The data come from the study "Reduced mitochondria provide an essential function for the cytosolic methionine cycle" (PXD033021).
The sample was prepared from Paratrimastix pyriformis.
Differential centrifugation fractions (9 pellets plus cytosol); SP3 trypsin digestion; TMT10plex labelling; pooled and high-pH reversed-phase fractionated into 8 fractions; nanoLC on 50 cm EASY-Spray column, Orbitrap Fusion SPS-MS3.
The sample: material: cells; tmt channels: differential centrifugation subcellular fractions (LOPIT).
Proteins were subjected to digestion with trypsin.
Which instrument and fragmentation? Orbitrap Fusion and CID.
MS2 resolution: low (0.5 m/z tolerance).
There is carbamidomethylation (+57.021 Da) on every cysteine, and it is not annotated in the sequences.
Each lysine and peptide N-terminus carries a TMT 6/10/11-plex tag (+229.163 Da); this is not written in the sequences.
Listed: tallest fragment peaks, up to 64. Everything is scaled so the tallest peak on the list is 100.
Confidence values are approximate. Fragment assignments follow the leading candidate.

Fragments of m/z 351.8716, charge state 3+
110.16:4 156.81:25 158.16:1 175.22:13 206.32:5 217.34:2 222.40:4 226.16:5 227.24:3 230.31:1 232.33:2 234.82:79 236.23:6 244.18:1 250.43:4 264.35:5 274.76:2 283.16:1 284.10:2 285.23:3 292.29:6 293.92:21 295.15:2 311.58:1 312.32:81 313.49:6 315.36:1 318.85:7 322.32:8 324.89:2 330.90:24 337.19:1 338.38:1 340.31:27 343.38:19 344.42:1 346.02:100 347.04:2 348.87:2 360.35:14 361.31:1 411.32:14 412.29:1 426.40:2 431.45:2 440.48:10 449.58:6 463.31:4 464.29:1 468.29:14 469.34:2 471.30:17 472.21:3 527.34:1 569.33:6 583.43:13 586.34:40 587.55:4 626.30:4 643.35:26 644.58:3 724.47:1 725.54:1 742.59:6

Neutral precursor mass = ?
1052.593 Da. Working: subtract the proton mass 1.00728 from the m/z, then multiply by 3.

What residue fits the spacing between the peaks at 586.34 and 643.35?
The interval measures 57.01 and matches glycine (G), residue mass 57.02.

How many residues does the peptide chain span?
It contains 7 residues.

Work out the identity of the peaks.
175.22 [y1 +R]; 312.32 [y2 +H]; 411.32 [y3 +V]; 206.32 [y3²⁺]; 468.29 [y4 +G]; 234.82 [y4²⁺]; 583.43 [y5 +D]; 292.29 [y5²⁺]; 343.38 [b1 +L]; 471.30 [b2 +Q]; 586.34 [b3 +D]; 293.92 [b3²⁺]; 643.35 [b4 +G]; 322.32 [b4²⁺]; 742.59 [b5 +V]; 440.48 [b6²⁺ +H]; 156.81 [y2²⁺ or y4³⁺]; 346.02 [precursor-H2O³⁺]; 110.16 [immonium H]; 412.29 [y3+i]; 469.34 [y4+i]; 472.21 [b2+i]

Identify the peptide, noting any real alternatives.
LQDGVHR
Est. probability: 0.99
Also possible: -

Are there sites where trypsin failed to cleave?
No, none.

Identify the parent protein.
U3 small nucleolar RNA-associated protein 11 (PAPYR_10212, A0ABQ8UAC1), residues 68 to 74.

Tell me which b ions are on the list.
b1, b2, b3, b4, b5 and b6.

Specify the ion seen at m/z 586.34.
m/z 586.34, ion b3, the first 3 residues (LQD), charge 1+.